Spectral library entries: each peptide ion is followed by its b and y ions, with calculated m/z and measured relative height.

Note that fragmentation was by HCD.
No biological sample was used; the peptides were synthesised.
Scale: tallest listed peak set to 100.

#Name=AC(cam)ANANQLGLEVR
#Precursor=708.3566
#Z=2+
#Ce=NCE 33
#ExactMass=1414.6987
175.119 (int. 29) [y1+]
232.075 (int. 94) [b2+]
274.187 (int. 55) [y2+]
303.112 (int. 24) [b3+]
403.230 (int. 34) [y3+]
417.155 (int. 19) [b4+]
488.192 (int. 19) [b5+]
516.314 (int. 13) [y4+]
573.336 (int. 100) [y5+]
602.235 (int. 4) [b6+]
686.420 (int. 56) [y6+]
730.294 (int. 4) [b7+]
814.478 (int. 29) [y7+]
843.378 (int. 1) [b8+]
928.521 (int. 61) [y8+]
999.558 (int. 37) [y9+]
1113.601 (int. 42) [y10+]
1184.638 (int. 50) [y11+]
$$$$

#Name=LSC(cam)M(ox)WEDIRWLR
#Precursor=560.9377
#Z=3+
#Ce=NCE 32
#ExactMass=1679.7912
175.119 (int. 17) [y1+]
201.123 (int. 15) [b2+]
315.695 (int. 2) [y4++]
361.154 (int. 2) [b3+]
372.237 (int. 100) [y5++]
429.751 (int. 6) [y6++]
474.282 (int. 5) [y3+]
494.272 (int. 10) [y7++]
587.312 (int. 40) [y8++]
660.830 (int. 25) [y9++]
740.845 (int. 33) [y10++]
784.361 (int. 65) [y11++]
858.494 (int. 2) [y6+]
$$$$

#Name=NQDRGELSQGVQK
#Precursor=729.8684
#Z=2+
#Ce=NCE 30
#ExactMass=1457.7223
147.113 (int. 27) [y1+]
243.109 (int. 3) [b2+]
275.171 (int. 49) [y2+]
358.136 (int. 3) [b3+]
374.240 (int. 9) [y3+]
431.261 (int. 27) [y4+]
514.237 (int. 4) [b4+]
514.741 (int. 3) [b9++]
543.252 (int. 50) [b10++]
551.304 (int. 23) [y10++]
559.320 (int. 8) [y5+]
592.786 (int. 13) [b11++]
608.818 (int. 2) [y11++]
646.352 (int. 16) [y6+]
656.816 (int. 7) [b12++]
672.847 (int. 8) [y12++]
700.301 (int. 26) [b6+]
759.436 (int. 14) [y7+]
813.385 (int. 32) [b7+]
900.417 (int. 23) [b8+]
945.500 (int. 8) [y9+]
1028.476 (int. 33) [b9+]
1085.497 (int. 53) [b10+]
1101.601 (int. 3) [y10+]
1184.565 (int. 100) [b11+]
1312.624 (int. 36) [b12+]
$$$$